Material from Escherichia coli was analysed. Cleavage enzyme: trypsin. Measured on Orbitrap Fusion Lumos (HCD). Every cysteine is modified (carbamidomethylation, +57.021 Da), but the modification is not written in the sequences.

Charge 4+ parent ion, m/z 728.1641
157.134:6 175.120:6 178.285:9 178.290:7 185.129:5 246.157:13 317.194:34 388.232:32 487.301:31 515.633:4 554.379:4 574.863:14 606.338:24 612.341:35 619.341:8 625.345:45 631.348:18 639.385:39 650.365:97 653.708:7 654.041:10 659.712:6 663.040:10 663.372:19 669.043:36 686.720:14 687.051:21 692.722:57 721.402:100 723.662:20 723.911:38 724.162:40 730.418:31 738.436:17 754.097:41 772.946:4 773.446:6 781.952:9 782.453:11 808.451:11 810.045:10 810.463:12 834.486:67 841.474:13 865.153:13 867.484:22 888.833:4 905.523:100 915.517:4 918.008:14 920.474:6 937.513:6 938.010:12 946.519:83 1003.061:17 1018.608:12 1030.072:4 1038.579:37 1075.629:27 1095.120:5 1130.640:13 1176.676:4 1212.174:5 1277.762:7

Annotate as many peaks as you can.
157.134: IA-CO internal; 175.120: y1+; 185.129: IA internal; 246.157: y2+; 317.194: y3+; 388.232: y4+; 487.301: y5+; 554.379: b5+; 574.863: b11++; 612.341: b18+++; 631.348: b19+++; 639.385: b12++; 650.365: y6+; 669.043: b20+++; 692.722: b21+++; 721.402: y7+; 723.662: precursor-H2O++++; 723.911: precursor-NH3++++; 724.162: precursor-NH3++++ isotope; 730.418: b22+++; 738.436: b14++; 754.097: b23+++; 772.946: b15-H2O++; 773.446: b15-NH3++; 781.952: b15++; 782.453: b15++ isotope; 808.451: b24+++; 810.463: b16++; 834.486: y8+; 841.474: b25+++; 865.153: b26+++; 867.484: b17++; 888.833: b27+++; 905.523: y9+; 918.008: b18++; 937.513: b19-H2O++; 938.010: b19-NH3++; 946.519: b19++; 1003.061: b20++; 1018.608: y10+; 1030.072: b21-NH3++; 1038.579: b21++; 1075.629: y11+; 1095.120: b22++; 1130.640: b23++; 1176.676: y12+; 1212.174: b24++; 1277.762: b12+

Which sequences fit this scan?
1) RGVLKPGVELVEPTSGNTGIALAYVAAAR (0.99)

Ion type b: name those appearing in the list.
b5, b11, b12, b14, b15, b16, b17, b18, b19, b20, b21, b22, b23, b24, b25, b26 and b27.

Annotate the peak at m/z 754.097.
m/z 754.097 represents b23+++, namely the first 23 residues (RGVLKPGVELVEPTSGNTGIALA), charge 3+.